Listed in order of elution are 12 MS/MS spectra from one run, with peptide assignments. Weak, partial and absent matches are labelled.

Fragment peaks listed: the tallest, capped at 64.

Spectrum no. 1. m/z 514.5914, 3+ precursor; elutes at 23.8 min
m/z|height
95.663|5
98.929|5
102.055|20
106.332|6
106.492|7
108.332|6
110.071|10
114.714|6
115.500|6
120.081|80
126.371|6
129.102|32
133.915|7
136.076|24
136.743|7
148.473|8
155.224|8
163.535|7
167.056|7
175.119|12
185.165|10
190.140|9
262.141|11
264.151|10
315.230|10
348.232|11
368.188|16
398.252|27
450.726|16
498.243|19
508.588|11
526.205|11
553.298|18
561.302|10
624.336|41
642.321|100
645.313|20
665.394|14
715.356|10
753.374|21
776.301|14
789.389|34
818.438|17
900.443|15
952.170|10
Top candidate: RQIEDFEAYKDK
Confidence: secure, 99%
Mods: none
Elemental formula: C68H104N18O23
Explained intensity: 63%
Annotated peaks: 102.06 (immonium E), 120.08 (immonium F), 129.10 (y(1)-18), 136.08 (immonium Y), 262.14 (y(2)), 264.15 (b(4)(2+)), 368.19 (y(6)-18(2+)), 398.25 (b(3)), 450.73 (y(7)(2+)), 508.59 (p-18(3+)), 553.30 (y(4)), 624.34 (y(5)), 642.32 (b(5)), 753.37 (y(6)), 789.39 (b(6)), 900.44 (y(7))

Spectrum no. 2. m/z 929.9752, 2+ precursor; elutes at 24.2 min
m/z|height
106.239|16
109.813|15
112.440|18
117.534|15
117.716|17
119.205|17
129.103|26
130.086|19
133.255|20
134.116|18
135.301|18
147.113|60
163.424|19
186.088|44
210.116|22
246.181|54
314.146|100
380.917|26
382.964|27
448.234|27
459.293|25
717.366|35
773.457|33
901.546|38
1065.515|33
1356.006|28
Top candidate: ANQLC(cam)DQQKGSVANVVK
Confidence: probable, 90%
Mods: carbamidomethylation on C5
Elemental formula: C76H131N25O27S
Explained intensity: 52%
Annotated peaks: 129.10 (y(1)-18), 130.09 (y(1)-17), 147.11 (y(1)), 186.09 (b(2)), 246.18 (y(2)), 314.15 (b(3)), 459.29 (y(4)), 773.46 (y(8)), 901.55 (y(9))

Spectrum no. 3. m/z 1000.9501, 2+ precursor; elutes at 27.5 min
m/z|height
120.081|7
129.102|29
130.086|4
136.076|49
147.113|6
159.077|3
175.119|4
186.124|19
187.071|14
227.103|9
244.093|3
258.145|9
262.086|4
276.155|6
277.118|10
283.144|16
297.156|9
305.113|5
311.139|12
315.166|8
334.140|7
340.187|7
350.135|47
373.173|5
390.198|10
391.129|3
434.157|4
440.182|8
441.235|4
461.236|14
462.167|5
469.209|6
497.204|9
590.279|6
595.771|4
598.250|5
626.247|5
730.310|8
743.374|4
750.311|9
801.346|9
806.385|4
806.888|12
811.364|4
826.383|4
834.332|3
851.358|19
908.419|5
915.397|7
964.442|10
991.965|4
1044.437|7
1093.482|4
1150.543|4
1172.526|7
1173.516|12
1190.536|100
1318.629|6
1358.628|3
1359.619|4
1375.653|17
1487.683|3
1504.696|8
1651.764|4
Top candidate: GEYFEGKPEITC(cam)EANEK
Confidence: secure, 99%
Mods: carbamidomethylation on C12
Elemental formula: C86H129N21O32S
Explained intensity: 90%
Annotated peaks: 120.08 (immonium F), 129.10 (y(1)-18), 130.09 (y(1)-17), 136.08 (immonium Y), 147.11 (y(1)), 159.08 (a(2)), 186.12 (internal-GK), 187.07 (b(2)), 227.10 (internal-PE), 244.09 (internal-NE), 258.15 (y(2)-18), 262.09 (internal-TC(cam)), 276.16 (y(2)), 277.12 (internal-FE), 283.14 (internal-YF-28), 297.16 (internal-EGK-18), 311.14 (internal-YF), 315.17 (internal-EGK), 334.14 (internal-FEG), 340.19 (internal-PEI), 350.14 (b(3)), 373.17 (y(3)-17), 390.20 (y(3)), 391.13 (internal-TC(cam)E), 440.18 (internal-EYF), 441.24 (internal-PEIT), 461.24 (y(4)), 462.17 (internal-TC(cam)EA), 469.21 (a(4)), 497.20 (b(4)), 590.28 (y(5)), 595.77 (y(10)(2+)), 598.25 (a(5)), 626.25 (b(5)), 730.31 (internal-PEITC(cam)E), 750.31 (y(6)), 811.36 (b(7)), 826.38 (y(14)(2+)), 834.33 (y(7)-17), 851.36 (y(7)), 908.42 (b(8)), 964.44 (y(8)), 1093.48 (y(9)), 1150.54 (b(10)), 1172.53 (y(10)-18), 1173.52 (y(10)-17), 1190.54 (y(10)), 1318.63 (y(11)), 1358.63 (y(12)-17), 1375.65 (y(12)), 1504.70 (y(13)), 1651.76 (y(14))

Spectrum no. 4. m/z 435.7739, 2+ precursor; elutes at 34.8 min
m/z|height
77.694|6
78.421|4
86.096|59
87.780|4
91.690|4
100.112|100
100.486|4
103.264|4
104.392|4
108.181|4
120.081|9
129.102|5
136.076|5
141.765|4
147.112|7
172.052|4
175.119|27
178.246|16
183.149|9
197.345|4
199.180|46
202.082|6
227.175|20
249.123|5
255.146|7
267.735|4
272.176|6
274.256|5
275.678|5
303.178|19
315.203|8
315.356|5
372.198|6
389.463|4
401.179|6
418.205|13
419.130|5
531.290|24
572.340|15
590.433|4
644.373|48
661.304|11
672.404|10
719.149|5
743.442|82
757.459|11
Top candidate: ILLIDGAR
Confidence: secure, 99%
Mods: none
Elemental formula: C39H71N11O11
Explained intensity: 41%
Annotated peaks: 86.10 (immonium L/I), 175.12 (y(1)), 199.18 (a(2)), 227.18 (b(2)), 303.18 (y(3)), 401.18 (y(4)-17), 418.21 (y(4)), 531.29 (y(5)), 644.37 (y(6)), 757.46 (y(7))

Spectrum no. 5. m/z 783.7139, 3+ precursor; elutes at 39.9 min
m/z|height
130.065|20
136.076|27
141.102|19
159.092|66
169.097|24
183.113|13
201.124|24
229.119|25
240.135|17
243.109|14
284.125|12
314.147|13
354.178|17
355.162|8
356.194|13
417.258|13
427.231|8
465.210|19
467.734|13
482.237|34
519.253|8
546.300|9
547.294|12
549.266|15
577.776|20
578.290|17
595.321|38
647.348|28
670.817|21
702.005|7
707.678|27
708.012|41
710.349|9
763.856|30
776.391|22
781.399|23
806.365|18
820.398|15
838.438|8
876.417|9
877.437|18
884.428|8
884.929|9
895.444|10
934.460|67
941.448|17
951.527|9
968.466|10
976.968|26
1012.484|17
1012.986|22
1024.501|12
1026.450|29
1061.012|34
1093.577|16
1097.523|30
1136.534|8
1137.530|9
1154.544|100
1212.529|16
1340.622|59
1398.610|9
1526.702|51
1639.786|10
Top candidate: none found

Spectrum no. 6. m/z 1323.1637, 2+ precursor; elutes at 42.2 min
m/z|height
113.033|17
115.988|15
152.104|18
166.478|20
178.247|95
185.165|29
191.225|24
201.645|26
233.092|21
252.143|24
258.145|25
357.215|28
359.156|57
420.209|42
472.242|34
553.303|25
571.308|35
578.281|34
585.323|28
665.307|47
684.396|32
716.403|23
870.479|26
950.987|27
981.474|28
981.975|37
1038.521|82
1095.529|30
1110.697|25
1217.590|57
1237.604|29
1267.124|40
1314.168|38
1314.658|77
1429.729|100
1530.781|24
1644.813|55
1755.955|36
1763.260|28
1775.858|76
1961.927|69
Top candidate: LVSGVDIWMNTPTRPLEASGTSGEK
Confidence: probable, 90%
Mods: none
Elemental formula: C114H185N31O39S
Explained intensity: 58%
Annotated peaks: 185.17 (a(2)), 258.15 (y(2)-18), 357.22 (b(4)), 359.16 (internal-SGVD), 420.21 (y(4)), 553.30 (b(6)-18), 571.31 (b(6)), 578.28 (y(6)), 665.31 (y(7)), 684.40 (b(7)), 870.48 (b(8)), 981.47 (y(18)(2+)), 981.98 (y(18)(2+) iso1), 1095.53 (y(20)(2+)), 1314.17 (p-18(2+)), 1314.66 (p-17(2+)), 1429.73 (y(14)), 1530.78 (y(15)), 1644.81 (y(16)), 1775.86 (y(17)), 1961.93 (y(18))

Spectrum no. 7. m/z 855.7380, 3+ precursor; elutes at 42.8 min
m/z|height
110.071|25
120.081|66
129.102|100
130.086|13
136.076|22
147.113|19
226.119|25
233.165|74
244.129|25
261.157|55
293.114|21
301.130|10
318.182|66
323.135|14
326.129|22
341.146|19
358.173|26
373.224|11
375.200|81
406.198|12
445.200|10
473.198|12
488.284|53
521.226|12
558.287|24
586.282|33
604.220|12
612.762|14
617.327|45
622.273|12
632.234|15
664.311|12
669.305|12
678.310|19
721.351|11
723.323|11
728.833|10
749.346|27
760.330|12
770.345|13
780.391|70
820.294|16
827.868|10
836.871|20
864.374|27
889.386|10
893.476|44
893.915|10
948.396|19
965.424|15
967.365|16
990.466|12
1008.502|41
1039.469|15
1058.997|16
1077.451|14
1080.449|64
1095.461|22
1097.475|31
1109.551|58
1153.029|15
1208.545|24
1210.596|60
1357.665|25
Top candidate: IFGMHYDTDKFTTDLYEINNK
Confidence: secure, 99%
Mods: none
Elemental formula: C116H169N27O37S
Explained intensity: 82%
Annotated peaks: 110.07 (immonium H), 120.08 (immonium F), 129.10 (y(1)-18), 130.09 (y(1)-17), 136.08 (immonium Y), 147.11 (y(1)), 233.17 (a(2)), 244.13 (y(2)-17), 261.16 (b(2)), 293.11 (internal-YE), 301.13 (internal-HY), 318.18 (b(3)), 326.13 (internal-GMH), 358.17 (y(3)-17), 375.20 (y(3)), 406.20 (internal-LYE), 473.20 (internal-FGMH), 488.28 (y(4)), 521.23 (internal-DLYE), 558.29 (a(5)), 586.28 (b(5)), 617.33 (y(5)), 669.31 (b(11)-18(2+)), 678.31 (b(11)(2+)), 721.35 (a(6)), 728.83 (b(12)(2+)), 749.35 (b(6)), 770.35 (b(13)-18(2+)), 780.39 (y(6)), 827.87 (b(14)-18(2+)), 836.87 (b(14)(2+)), 864.37 (b(7)), 893.48 (y(7)), 965.42 (b(8)), 990.47 (y(16)(2+)), 1008.50 (y(8)), 1039.47 (b(17)(2+)), 1059.00 (y(17)(2+)), 1080.45 (b(9)), 1109.55 (y(9)), 1153.03 (b(19)(2+)), 1208.55 (b(10)), 1210.60 (y(10)), 1357.67 (y(11))

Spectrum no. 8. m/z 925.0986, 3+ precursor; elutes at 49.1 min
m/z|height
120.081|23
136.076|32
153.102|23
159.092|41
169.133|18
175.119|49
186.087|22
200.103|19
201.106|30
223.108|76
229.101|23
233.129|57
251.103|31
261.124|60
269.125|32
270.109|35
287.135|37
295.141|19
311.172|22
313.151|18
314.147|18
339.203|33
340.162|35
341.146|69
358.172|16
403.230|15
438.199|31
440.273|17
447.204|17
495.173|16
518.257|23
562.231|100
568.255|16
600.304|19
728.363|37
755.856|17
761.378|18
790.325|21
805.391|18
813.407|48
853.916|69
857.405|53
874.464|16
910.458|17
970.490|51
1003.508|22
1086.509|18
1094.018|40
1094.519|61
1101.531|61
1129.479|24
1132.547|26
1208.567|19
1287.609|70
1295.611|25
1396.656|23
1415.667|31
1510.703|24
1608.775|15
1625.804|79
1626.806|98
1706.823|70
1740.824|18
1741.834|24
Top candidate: SYENFAQNIPVNTYEELKDDIDR
Confidence: probable, 90%
Mods: none
Elemental formula: C121H181N31O44
Explained intensity: 29%
Annotated peaks: 120.08 (immonium F), 136.08 (immonium Y), 175.12 (y(1)), 223.11 (a(2)), 251.10 (b(2)), 311.17 (internal-PVN), 314.15 (internal-AQN), 403.23 (y(3)), 518.26 (y(4)), 755.86 (y(12)(2+)), 761.38 (y(6)), 805.39 (y(13)(2+)), 853.92 (y(14)(2+)), 874.46 (y(7)), 910.46 (y(15)(2+)), 1003.51 (y(8)), 1132.55 (y(9)), 1295.61 (y(10)), 1396.66 (y(11)), 1510.70 (y(12)), 1706.82 (y(14))
Likely co-fragmented peptide: QGTAPMPYWDPLQWMIEQC(cam)HKR (3+), giving 186.09 (b(2)), 287.14 (b(3)), 358.17 (b(4)), 440.27 (y(3)), 600.30 (y(4)), 728.36 (y(5)), 857.41 (y(6)), 970.49 (y(7)), 1101.53 (y(8)), 1287.61 (y(9)), 1415.67 (y(10)), 1625.80 (y(12)), 1740.82 (y(13))

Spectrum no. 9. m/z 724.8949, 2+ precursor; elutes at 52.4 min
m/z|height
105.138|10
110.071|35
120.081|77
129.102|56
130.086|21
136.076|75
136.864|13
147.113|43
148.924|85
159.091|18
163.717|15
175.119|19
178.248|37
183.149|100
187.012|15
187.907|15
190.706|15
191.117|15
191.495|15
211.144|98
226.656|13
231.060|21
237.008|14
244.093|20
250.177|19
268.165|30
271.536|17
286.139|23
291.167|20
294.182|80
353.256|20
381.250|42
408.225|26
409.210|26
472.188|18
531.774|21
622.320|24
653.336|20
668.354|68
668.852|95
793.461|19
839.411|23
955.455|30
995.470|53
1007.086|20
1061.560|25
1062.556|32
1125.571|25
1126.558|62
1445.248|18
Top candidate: LPIGLM(ox)SVVDNFK
Confidence: secure, 99%
Mods: oxidation on M6
Elemental formula: C66H109N15O19S
Explained intensity: 52%
Annotated peaks: 120.08 (immonium F), 129.10 (y(1)-18), 130.09 (y(1)-17), 147.11 (y(1)), 183.15 (a(2)), 211.14 (b(2)), 268.17 (internal-PIG), 294.18 (y(2)), 353.26 (a(4)), 381.25 (b(4)), 408.23 (y(3)), 622.32 (y(5)), 668.35 (y(12)(2+)), 668.85 (y(12)(2+) iso1), 955.46 (y(8)), 1061.56 (y(10)-64), 1062.56 (y(10)-64 iso1), 1125.57 (y(10))

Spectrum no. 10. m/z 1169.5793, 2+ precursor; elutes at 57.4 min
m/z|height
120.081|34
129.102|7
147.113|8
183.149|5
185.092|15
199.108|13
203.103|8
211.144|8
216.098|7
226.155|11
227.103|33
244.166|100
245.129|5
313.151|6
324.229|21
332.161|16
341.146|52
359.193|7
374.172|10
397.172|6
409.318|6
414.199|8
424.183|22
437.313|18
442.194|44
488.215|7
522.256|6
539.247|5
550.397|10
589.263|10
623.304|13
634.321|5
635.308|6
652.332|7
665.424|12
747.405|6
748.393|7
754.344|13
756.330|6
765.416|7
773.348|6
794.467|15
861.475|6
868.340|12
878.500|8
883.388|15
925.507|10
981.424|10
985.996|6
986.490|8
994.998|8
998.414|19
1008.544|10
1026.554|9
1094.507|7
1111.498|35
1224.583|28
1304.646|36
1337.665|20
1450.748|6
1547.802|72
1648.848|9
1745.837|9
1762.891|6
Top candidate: TTFPENTPILILDEMTYDPK
Confidence: secure, 99%
Mods: none
Elemental formula: C106H164N22O35S
Explained intensity: 77%
Annotated peaks: 120.08 (immonium F), 129.10 (y(1)-18), 147.11 (y(1)), 183.15 (internal-PI-28), 185.09 (b(2)-18), 199.11 (internal-TP), 203.10 (b(2)), 211.14 (internal-PI), 216.10 (internal-NT), 226.16 (y(2)-18), 227.10 (internal-PE), 244.17 (y(2)), 245.13 (internal-FP), 313.15 (internal-NTP), 324.23 (internal-PIL), 332.16 (b(3)-18), 341.15 (internal-PEN), 359.19 (y(3)), 374.17 (internal-FPE), 437.31 (internal-PILI), 442.19 (internal-PENT), 488.22 (internal-FPEN), 522.26 (y(4)), 539.25 (internal-PENTP), 550.40 (internal-PILIL), 623.30 (y(5)), 652.33 (internal-PENTPI), 665.42 (internal-PILILD), 754.34 (y(6)), 773.35 (b(7)-18), 883.39 (y(7)), 986.00 (y(17)-18(2+)), 986.49 (y(17)-17(2+)), 995.00 (y(17)(2+)), 998.41 (y(8)), 1111.50 (y(9)), 1224.58 (y(10)), 1337.67 (y(11)), 1450.75 (y(12)), 1547.80 (y(13)), 1648.85 (y(14)), 1762.89 (y(15))

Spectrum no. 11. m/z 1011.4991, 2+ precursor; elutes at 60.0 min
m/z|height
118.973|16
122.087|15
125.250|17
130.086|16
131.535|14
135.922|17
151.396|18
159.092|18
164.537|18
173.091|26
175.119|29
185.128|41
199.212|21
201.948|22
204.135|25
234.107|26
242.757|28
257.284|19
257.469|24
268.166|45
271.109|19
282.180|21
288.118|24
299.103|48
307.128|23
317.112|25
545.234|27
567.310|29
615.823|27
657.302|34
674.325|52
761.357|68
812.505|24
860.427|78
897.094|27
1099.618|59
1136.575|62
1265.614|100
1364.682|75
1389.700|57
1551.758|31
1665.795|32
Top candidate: IATADWVEYIVSHFADGK
Confidence: secure, 99%
Mods: none
Elemental formula: C94H136N22O28
Explained intensity: 50%
Annotated peaks: 130.09 (y(1)-17), 159.09 (immonium W), 173.09 (internal-AT), 185.13 (b(2)), 204.14 (y(2)), 268.17 (b(3)-18), 288.12 (internal-TAD), 657.30 (y(6)-17), 674.33 (y(6)), 761.36 (y(7)), 860.43 (y(8)), 1136.58 (y(10)), 1265.61 (y(11)), 1364.68 (y(12)), 1665.80 (y(14))

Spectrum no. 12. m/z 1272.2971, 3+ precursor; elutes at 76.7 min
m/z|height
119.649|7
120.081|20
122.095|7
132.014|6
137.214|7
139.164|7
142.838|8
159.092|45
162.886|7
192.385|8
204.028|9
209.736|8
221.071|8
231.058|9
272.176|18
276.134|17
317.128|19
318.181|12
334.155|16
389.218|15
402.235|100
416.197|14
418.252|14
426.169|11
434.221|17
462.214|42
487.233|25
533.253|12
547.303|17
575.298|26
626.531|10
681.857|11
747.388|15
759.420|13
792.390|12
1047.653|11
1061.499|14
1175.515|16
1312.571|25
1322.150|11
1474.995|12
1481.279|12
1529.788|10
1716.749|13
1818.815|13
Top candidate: GAFWIIAVC(cam)GVVAFVLFFTWFAHDMHFQDPGTK
Confidence: probable, 90%
Mods: carbamidomethylation on C9
Elemental formula: C186H256N42O42S2
Explained intensity: 58%
Annotated peaks: 120.08 (immonium F), 159.09 (immonium W), 276.13 (b(3)), 317.13 (internal-VC(cam)G), 318.18 (internal-VAF), 334.16 (internal-FW), 402.24 (y(4)), 416.20 (internal-VC(cam)GV), 434.22 (a(4)), 462.21 (b(4)), 547.30 (a(5)), 575.30 (b(5)), 759.42 (b(7)), 792.39 (y(7)), 1175.52 (y(10)), 1312.57 (y(11)), 1716.75 (y(14))

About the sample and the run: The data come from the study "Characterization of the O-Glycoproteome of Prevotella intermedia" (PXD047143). Origin (species): Prevotella intermedia ATCC 25611 = DSM 20706. The sample: strain: ATCC 25611. The digest was prepared with trypsin. MS used: Orbitrap Fusion Lumos.